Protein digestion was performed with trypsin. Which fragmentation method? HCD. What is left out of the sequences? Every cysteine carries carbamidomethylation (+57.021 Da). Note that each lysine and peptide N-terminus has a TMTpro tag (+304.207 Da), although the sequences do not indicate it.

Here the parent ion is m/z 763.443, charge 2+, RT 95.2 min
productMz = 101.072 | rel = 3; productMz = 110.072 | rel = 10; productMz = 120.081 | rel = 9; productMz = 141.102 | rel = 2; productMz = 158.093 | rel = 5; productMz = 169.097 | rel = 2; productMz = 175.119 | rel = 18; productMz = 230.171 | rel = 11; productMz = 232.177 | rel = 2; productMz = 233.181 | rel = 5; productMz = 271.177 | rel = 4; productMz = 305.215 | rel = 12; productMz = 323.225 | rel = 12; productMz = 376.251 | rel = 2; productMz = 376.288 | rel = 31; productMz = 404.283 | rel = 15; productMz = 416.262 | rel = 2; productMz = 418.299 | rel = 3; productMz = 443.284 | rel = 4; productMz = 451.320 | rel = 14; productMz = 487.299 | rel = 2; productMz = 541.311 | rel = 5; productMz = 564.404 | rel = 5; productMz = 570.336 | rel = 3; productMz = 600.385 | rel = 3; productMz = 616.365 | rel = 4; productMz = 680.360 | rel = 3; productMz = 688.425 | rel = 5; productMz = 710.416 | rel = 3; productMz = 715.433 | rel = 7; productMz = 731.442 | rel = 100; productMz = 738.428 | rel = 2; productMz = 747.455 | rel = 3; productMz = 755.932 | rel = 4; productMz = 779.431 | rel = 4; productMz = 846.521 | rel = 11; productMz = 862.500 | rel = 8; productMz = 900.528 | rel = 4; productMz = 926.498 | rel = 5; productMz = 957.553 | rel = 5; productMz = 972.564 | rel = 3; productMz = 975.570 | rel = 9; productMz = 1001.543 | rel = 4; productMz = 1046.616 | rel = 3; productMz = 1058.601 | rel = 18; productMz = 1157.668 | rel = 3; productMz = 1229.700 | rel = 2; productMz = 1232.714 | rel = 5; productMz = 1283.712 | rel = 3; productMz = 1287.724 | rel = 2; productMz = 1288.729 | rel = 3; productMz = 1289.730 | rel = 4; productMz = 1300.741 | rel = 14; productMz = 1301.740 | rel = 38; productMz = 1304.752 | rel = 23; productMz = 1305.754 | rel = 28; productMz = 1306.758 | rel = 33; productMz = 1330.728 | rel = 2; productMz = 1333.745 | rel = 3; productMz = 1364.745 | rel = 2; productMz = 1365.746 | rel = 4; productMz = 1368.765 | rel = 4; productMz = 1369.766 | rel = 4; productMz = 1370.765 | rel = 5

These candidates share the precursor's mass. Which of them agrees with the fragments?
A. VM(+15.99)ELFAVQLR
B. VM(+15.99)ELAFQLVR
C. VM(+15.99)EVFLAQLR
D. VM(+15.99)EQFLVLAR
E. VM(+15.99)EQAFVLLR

C
The counts of b and y ions that match are 6 for A, 5 for B, 11 for C, 5 for D and 5 for E.

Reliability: very high
Assigned peaks: 101.072 Imm-Q; 120.081 Imm-F; 158.093 y1-NH3+; 175.119 y1+; 271.177 y2-NH3+; 305.215 intact tag; 376.288 a1+; 404.283 b1+; 416.262 y3+; 487.299 y4+; 600.385 y5+; 616.365 b3-CH4SO+; 680.360 b3+; 715.433 b4-CH4SO+; 731.442 prec-CH4SO++; 747.455 y6+; 779.431 b4+; 846.521 y7+; 862.500 b5-CH4SO+; 926.498 b5+; 957.553 y8-H2O+; 975.570 y8+; 1046.616 b7-CH4SO+; 1058.601 y9-CH4SO+; 1333.745 b9-H2O+